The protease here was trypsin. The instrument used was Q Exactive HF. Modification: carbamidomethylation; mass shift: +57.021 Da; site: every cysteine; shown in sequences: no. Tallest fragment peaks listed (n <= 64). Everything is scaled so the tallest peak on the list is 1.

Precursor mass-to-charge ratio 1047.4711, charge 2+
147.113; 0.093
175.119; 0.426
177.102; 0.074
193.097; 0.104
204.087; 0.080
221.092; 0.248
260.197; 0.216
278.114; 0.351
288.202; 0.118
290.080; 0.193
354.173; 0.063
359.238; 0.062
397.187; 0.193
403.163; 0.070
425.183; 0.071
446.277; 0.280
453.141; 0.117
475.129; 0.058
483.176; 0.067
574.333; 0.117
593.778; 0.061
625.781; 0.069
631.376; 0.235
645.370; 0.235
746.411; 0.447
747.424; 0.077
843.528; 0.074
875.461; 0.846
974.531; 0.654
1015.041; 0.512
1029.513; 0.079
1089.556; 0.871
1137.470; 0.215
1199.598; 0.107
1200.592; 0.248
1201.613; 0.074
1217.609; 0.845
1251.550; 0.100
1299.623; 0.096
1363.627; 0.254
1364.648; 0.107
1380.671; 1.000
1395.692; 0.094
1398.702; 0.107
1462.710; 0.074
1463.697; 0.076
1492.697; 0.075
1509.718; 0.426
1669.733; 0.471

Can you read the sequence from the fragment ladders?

Converting the precursor at m/z 1047.4711 (2+) to neutral mass gives 2092.928 Da.

For the y series, read from the C-terminus and start from water plus a proton (19.018):
y1 175.119: +156.101 = R
y2 288.202: +113.083 = L/I
y3 359.238: +71.036 = A
y4 446.277: +87.039 = S
y5 574.333: +128.056 = Q
y6 645.370: +71.037 = A
y7 746.411: +101.041 = T
y8 875.461: +129.050 = E
y9 974.531: +99.070 = V
y10 1089.556: +115.025 = D
y11 1217.609: +128.053 = Q
y12 1380.671: +163.062 = Y
y13 1509.718: +129.047 = E
y14 1669.733: +160.015 = C(+57.02)
From the last y ion to the intact peptide (MH+): 424.20 = a gap of unknown composition

Beginning at a proton (1.007), read the b ions from the N-terminus:
b2 221.092: +220.085 = maybe G + Y; order not shown
b3 278.114: +57.022 = G
b4 425.183: +147.069 = F

Result: [220.085 Da]GFCEYQDVETAQSALR, incomplete where a mass is shown. Read L as L or I.

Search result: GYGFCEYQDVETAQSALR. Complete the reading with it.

The gap of 220.085 is GY, calculated 220.085.
Its calculated mass is 2092.916 Da, and the precursor gives 2092.928.

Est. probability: 90%
Peak labels: [(175.12, "y1"), (193.10, "a2"), (221.09, "b2"), (278.11, "b3"), (288.20, "y2"), (290.08, "int(CE)"), (359.24, "y3"), (397.19, "a4"), (425.18, "b4"), (446.28, "y4"), (453.14, "int(CEY)"), (574.33, "y5"), (645.37, "y6"), (746.41, "y7"), (875.46, "y8"), (974.53, "y9"), (1089.56, "y10"), (1199.60, "y11-H2O"), (1200.59, "y11-NH3"), (1217.61, "y11"), (1363.63, "y12-NH3"), (1380.67, "y12"), (1492.70, "y13-NH3"), (1509.72, "y13"), (1669.73, "y14")]